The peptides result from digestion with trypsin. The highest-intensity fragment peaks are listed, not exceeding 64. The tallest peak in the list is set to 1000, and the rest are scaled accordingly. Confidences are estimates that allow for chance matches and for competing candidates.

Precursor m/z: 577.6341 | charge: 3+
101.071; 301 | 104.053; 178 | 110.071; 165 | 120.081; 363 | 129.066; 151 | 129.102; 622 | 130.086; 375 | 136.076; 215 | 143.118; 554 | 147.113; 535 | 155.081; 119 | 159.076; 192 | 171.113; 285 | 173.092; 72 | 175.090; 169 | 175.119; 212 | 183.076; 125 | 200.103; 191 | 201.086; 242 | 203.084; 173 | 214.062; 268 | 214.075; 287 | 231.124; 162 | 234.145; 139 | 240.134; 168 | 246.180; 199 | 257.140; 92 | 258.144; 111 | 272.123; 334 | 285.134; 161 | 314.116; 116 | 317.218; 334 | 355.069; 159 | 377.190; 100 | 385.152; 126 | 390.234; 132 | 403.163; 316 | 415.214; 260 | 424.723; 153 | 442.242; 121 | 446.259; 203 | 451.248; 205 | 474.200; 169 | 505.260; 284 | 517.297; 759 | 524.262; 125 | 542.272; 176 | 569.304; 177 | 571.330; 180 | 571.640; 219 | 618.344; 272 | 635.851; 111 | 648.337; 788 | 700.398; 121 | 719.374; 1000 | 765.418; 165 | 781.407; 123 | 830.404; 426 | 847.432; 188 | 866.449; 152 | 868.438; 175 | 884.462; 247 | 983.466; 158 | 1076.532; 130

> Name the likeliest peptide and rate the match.
EKHFITGAQAMAEAVK, probability 99%

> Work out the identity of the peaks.
101.071 Q immonium; 104.053 M immonium; 110.071 H immonium; 120.081 F immonium; 129.066 int(GA); 129.102 y1-H2O; 130.086 y1-NH3; 143.118 int(AV-CO); 147.113 y1; 159.076 int(TG); 171.113 int(AV); 173.092 int(AE-CO); 175.090 int(AM-CO); 183.076 int(AE-H2O); 200.103 int(AQ); 201.086 int(AE); 203.084 int(AM); 240.134 b2-H2O; 246.180 y2; 257.140 int(HF-CO); 258.144 b2; 272.123 int(AEA); 285.134 int(HF); 317.218 y3; 377.190 b3-H2O; 403.163 int(AMAE); 415.214 y8-H2O++; 446.259 y4; 517.297 y5; 524.262 b4-H2O; 542.272 b4; 648.337 y6; 719.374 y7; 830.404 y8-NH3; 847.432 y8; 866.449 b8-H2O; 884.462 b8; 1076.532 y11

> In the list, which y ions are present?
y1, y2, y3, y4, y5, y6, y7, y8 and y11.

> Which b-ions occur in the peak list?
b2, b4 and b8.